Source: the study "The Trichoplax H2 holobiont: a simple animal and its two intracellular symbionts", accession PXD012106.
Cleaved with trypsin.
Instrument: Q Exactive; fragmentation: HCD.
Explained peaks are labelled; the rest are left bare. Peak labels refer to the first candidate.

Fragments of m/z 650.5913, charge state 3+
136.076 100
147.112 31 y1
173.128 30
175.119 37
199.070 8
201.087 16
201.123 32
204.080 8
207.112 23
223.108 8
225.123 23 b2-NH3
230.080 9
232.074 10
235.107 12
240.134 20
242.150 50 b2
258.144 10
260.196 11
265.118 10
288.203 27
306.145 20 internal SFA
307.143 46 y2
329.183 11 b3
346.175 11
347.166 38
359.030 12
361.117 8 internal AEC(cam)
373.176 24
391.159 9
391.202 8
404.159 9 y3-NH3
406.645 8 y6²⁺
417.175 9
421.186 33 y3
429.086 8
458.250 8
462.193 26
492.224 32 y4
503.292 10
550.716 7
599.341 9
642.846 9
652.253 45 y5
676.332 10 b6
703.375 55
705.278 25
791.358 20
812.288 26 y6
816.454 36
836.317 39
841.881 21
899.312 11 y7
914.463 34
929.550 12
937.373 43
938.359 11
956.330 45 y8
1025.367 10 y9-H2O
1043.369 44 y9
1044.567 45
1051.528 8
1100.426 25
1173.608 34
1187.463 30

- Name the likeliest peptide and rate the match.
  {"LQSFAEC(cam)ASGSC(cam)C(cam)ANC(cam)K": "almost certain"}
Apparently also in the isolation window: KEDLIAEQSLR, 2+, precursor 651.36. Ions: 175.12 (y1); 258.14 (b2); 288.20 (y2); 503.29 (y4); 599.34 (b5); 703.38 (y6); 816.45 (y7); 1044.57 (y9); 1173.61 (y10)